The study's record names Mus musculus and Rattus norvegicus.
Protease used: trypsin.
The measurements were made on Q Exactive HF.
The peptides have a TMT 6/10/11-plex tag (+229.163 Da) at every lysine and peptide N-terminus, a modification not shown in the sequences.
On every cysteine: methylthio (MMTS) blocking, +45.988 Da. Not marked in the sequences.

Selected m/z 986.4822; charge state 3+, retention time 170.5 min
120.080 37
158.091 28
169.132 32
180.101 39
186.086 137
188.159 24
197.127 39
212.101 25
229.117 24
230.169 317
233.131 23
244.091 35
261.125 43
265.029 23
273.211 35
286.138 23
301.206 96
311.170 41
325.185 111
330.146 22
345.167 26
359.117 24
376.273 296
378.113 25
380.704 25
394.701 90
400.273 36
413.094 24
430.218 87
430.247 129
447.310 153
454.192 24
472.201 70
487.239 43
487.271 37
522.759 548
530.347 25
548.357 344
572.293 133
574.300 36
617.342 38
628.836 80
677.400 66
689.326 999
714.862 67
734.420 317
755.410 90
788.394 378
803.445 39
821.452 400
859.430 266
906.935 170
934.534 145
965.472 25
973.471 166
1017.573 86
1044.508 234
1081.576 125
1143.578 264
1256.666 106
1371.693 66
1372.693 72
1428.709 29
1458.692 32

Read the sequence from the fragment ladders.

Since the precursor at m/z 986.4822 has charge 3+, its neutral mass is 2956.425 Da.

The y series goes from the C-terminus, and its starting value is water plus a proton (19.018):
y1 376.273: +357.255 = K(+229.16)
y2 447.310: +71.037 = A
y3 548.357: +101.047 = T
y4 677.400: +129.043 = E
y5 734.420: +57.020 = G
y6 821.452: +87.032 = S
y7 934.534: +113.082 = L/I
y8 1081.576: +147.042 = M(+15.99)
Mass difference, last y ion to MH+: 1875.86 = unidentified residues

b series, N-terminal residue first, counted from a proton (1.007):
b1 301.206: +300.199 = A with the terminal +229.16
b2 430.247: +129.041 = E
b3 487.271: +57.024 = G
b4 574.300: +87.029 = S
b5 689.326: +115.026 = D
b6 788.394: +99.068 = V
b7 859.430: +71.036 = A
b8 973.471: +114.041 = N
b9 1044.508: +71.037 = A
b10 1143.578: +99.070 = V
b11 1256.666: +113.088 = L/I
b12 1371.693: +115.027 = D
b13 1428.709: +57.016 = G

Across the two ladders, b 1428.709 to the complement of y 1081.576: 448.15 = unidentified residues

So far the sequence reads AEGSDVANAVLDG(448.15 Da)M[+15.9949]LSGETAK, with masses in place of the unread parts. L is written for L/I.

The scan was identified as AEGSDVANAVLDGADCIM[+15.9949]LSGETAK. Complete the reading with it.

448.15: ADC[+45.9877]I, 448.145 by calculation
Peptide mass: 2956.423 Da (calculated).

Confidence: confident, 99%
Identified fragments: b5 689.326, y6 821.452, b6 788.394, y3 548.357, cleaved tag 230.169, y5 734.420, y1 376.273, b7 859.430, b10 1143.578, b9 1044.508, b8 973.471, y2 447.310, y7 934.534, internal-AN 186.086, b2 430.247, y8 1081.576, b11 1256.666, b1 301.206, y8-CH4SO 1017.573, b12 isotope 1372.693, y4 677.400, b12 1371.693, internal-IM[+15.9949] 261.125, y6-H2O 803.445, b3 487.271, b4 574.300, internal-DGA 244.091, a1 273.211, b13 1428.709, internal-AN-CO 158.091, internal-DCI 378.113, y3-H2O 530.347, internal-DGAD 359.117, internal-LD 229.117, internal-DVA 286.138, internal-IM[+15.9949]-CO 233.131, internal-DC 265.029